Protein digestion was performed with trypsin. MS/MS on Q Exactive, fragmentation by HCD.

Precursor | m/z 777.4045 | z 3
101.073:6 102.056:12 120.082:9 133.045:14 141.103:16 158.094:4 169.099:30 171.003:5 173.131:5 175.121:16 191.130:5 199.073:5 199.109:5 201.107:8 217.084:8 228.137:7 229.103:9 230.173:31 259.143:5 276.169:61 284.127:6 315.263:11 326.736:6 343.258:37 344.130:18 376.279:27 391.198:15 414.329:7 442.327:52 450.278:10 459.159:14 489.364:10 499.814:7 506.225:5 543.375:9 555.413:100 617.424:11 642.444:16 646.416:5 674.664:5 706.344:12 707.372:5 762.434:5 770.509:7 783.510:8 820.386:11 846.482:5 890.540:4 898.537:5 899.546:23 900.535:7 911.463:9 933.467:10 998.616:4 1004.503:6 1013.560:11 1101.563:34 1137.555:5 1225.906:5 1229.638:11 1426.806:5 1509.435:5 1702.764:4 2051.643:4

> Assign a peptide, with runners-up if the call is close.
(tmt)-LVLPMDDSEPALNSLDDTR
Confidence: confident, 99%

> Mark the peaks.
ion	m/z
immonium E	102.056
PA-CO internal	141.103
y1-NH3	158.094
PA internal	169.099
y1	175.121
SE-H2O internal	199.073
PM-CO internal	201.107
SE internal	217.084
LN internal	228.137
PM internal	229.103
tag ion	230.173
y2-NH3	259.143
y2	276.169
a1	315.263
b1	343.258
PMD internal	344.130
y3	391.198
a2	414.329
b2	442.327
PMDD internal	459.159
y4	506.225
b3	555.413
y6	706.344
b5	783.510
y7	820.386
b6	898.537
y8	933.467
y9	1004.503
b7	1013.560
y10	1101.563
b9	1229.638

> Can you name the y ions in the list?
y1, y2, y3, y4, y6, y7, y8, y9 and y10.